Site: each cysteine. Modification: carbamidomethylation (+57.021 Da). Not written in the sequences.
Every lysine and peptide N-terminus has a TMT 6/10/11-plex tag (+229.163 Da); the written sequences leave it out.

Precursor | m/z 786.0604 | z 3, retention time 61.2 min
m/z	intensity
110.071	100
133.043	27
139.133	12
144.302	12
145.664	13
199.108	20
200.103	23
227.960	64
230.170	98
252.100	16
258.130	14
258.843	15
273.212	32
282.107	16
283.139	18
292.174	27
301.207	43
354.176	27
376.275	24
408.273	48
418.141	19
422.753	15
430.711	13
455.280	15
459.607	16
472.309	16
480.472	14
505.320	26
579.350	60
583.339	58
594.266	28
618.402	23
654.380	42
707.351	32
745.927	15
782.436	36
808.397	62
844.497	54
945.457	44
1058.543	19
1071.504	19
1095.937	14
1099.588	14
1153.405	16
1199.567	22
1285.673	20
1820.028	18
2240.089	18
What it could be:
- APGQAQCEQVLHTLGTCTR [confident, 99%]
PTMs: only the fixed ones | Formula: C94[13C]4H163N30[15N]O32S2 | Calculated mass: 2355.1626 Da | Precursor error: -1.4 ppm | Explained intensity: 56% | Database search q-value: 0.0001 | Observed mass: 2355.159 Da | Order not fixed by the main ion series: P2-G3, C7-E8, G15-R19
Interpreted peaks: {"110.071": "immonium H", "230.170": "intact tag", "808.397": "y7", "583.339": "b4", "945.457": "y8", "301.207": "b1", "654.380": "b5", "782.436": "b6", "273.212": "a1", "707.351": "y6", "594.266": "y5", "354.176": "y6++", "133.043": "immonium C(cam)", "200.103": "int(QA)", "1199.567": "b9", "1285.673": "y11", "1071.504": "b8", "1058.543": "y9", "418.141": "int(QCE)", "283.139": "int(PGQ)", "455.280": "b3"}

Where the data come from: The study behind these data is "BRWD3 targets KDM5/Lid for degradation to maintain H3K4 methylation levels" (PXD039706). The sample originates from Drosophila melanogaster. Conditions of this sample: material: embryos; time: 18-24 h after egg laying; extract: anti-HA immunoprecipitation; mixed conditions: BRWD3-HA IP and Oregon-R control IP, 3 replicates each. Digestion protease: trypsin. Instrument used: Orbitrap Fusion. Fragmentation used: HCD.